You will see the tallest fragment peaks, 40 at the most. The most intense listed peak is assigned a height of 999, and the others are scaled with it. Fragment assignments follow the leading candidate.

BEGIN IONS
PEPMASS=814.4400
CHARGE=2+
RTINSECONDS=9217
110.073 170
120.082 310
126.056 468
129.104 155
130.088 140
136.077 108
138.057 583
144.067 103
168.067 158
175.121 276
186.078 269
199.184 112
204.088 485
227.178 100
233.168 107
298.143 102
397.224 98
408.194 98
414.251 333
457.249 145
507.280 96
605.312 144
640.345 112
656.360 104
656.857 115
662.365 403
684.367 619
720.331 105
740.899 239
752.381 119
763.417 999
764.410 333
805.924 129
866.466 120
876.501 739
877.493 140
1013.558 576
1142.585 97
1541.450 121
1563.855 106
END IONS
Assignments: 110.073 -> imm(H), 120.082 -> imm(F), 175.121 -> y1, 233.168 -> a2, 298.143 -> int(PAE), 397.224 -> b4-H2O, 414.251 -> y4, 507.280 -> y9++, 662.365 -> y6, 684.367 -> y13++, 740.899 -> y14++, 752.381 -> b7, 763.417 -> y7, 805.924 -> p-NH3++, 876.501 -> y8, 1013.558 -> y9, 1142.585 -> y10
Putative peptide: FLGPAEHLTFTPAAR
Probability: 99%
Modified residues: none
Formula: C76H114N20O20
Matched intensity: 56%
From protein: Prominin-2 (PROM2, Q8N271)
Protein positions: 32-46
Protein's organism: Homo sapiens
Stretches of unproven order: G3-A5, F10-T11, P12-A14

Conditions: The material is from Homo sapiens. Digestion protease: trypsin. Note that fragmentation was by HCD.